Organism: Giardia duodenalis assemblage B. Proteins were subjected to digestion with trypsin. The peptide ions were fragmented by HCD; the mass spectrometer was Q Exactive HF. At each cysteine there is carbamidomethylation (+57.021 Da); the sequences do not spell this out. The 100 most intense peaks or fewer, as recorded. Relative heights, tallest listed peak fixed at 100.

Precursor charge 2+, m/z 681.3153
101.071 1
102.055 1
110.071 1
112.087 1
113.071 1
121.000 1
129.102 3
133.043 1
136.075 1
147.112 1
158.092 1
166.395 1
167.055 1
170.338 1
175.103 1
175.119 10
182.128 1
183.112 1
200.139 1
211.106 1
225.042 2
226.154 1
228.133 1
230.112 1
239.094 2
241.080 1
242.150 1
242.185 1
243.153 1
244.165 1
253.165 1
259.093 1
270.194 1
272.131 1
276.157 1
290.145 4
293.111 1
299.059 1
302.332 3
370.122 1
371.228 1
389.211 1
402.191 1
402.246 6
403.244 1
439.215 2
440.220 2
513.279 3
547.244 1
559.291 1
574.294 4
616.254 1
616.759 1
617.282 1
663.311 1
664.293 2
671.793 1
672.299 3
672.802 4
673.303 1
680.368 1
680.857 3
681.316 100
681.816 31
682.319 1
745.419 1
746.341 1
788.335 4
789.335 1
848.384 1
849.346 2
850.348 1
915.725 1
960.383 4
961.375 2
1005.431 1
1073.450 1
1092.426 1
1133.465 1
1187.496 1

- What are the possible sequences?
  LRQDCDGDINR
How sure: 99%

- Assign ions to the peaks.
  imm(Q) = 101.071; imm(R-NH3) = 112.087; imm(C(cam)) = 133.043; y1-NH3 = 158.092; y1 = 175.119; int(IN-CO) = 200.139; int(IN) = 228.133; b2-NH3 = 253.165; b2 = 270.194; y2-NH3 = 272.131; y3 = 402.246; b4 = 513.279; y5 = 574.294; y10-NH3++ = 616.254; y10-NH3++ isotope = 616.759; prec-NH3++ = 672.802; prec-NH3++ isotope = 673.303; prec++ = 681.316; prec++ isotope = 681.816; prec++ 2nd isotope = 682.319; b6 = 788.335; b6 isotope = 789.335; y7 = 849.346; y7 isotope = 850.348; b8 = 960.383; y9 = 1092.426; b10 = 1187.496

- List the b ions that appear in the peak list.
  b2, b4, b6, b8 and b10.

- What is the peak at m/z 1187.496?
  Identity of m/z 1187.496: b10 - the first 10 residues (LRQDCDGDIN), charge 1+.

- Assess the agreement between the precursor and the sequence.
  We calculate m/z 681.3150, so the error is +0.5 ppm.